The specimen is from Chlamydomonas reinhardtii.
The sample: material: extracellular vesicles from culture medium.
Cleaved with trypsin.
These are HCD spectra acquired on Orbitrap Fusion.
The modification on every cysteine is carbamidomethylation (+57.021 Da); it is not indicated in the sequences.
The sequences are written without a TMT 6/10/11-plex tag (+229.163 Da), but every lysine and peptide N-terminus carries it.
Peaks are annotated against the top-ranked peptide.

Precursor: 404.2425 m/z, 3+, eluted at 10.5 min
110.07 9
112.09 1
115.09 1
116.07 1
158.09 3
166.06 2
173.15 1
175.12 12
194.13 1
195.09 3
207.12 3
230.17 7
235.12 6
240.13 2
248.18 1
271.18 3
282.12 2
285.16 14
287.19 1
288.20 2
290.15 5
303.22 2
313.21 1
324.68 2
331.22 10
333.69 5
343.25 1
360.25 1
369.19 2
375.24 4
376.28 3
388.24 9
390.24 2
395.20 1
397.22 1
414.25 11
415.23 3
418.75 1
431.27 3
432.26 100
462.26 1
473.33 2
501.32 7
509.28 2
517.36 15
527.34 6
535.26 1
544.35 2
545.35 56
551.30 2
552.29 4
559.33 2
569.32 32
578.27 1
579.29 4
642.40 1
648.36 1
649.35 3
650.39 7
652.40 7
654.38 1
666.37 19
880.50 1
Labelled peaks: 175.12 y1; 288.20 y2; 375.24 y3; 569.32 y5; 285.16 y5^2; 666.37 y6; 333.69 y6^2; 880.50 y8; 331.22 b1; 432.26 b2; 545.35 b3; 642.40 b4; 390.24 b5^2; 418.75 b6^2; 462.26 b7^2; 158.09 y1-NH3; 271.18 y2-NH3; 415.23 y4-NH3; 552.29 y5-NH3; 648.36 y6-H2O; 649.35 y6-NH3; 324.68 y6-H2O^2; 414.25 b2-H2O; 527.34 b3-H2O; 303.22 a1; 517.36 a3; 195.09 internal HG; 207.12 internal PH-CO; 235.12 internal PH; 282.12 internal HGS; 395.20 internal HGSL; 110.07 immonium H; 112.09 immonium R-NH3; 230.17 tag ion
Rank 1: TTLPHGSLR - 0.99
Modifications: only the fixed ones
Precursor error: +2.0 ppm
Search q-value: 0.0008
From protein: SRCR domain-containing protein (CHLRE_02g099350v5, A0A2K3E279)
Precursor neutral mass: 1209.706 Da